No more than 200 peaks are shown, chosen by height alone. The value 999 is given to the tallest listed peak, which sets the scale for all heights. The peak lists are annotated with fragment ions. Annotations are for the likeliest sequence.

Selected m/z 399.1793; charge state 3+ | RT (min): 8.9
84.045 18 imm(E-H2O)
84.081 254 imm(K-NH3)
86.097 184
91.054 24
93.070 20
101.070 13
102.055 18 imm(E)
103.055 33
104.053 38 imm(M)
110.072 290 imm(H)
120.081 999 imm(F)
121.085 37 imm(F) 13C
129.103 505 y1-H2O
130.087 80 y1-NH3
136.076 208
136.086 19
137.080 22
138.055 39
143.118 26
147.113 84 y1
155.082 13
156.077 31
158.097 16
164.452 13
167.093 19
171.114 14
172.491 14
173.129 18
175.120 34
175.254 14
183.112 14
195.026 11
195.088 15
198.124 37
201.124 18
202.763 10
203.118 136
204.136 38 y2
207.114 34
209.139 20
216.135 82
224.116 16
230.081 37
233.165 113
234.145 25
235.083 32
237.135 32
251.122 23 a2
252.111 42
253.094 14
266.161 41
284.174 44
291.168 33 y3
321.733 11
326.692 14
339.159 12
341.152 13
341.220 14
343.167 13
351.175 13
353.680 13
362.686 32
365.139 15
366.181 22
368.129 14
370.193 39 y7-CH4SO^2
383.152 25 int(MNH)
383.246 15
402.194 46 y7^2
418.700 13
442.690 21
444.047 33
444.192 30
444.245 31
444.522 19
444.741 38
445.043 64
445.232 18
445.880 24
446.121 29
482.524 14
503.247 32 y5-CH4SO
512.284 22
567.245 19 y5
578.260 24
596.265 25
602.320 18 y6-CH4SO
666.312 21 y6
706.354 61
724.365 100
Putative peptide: FMNHVM[+15.9949]ESGK (99%)
Mods: oxidation on M6 | Chemical formula: C50H78N14O16S2 | Calculated monoisotopic mass: 1194.5162 Da | Precursor error: -0.1 ppm | Measured neutral mass: 1194.516 Da | Order taken from the database: F1-N3, M6-E7

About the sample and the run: Digestion was done with trypsin. The fragmentation method was HCD, and the measurements were made on Q Exactive.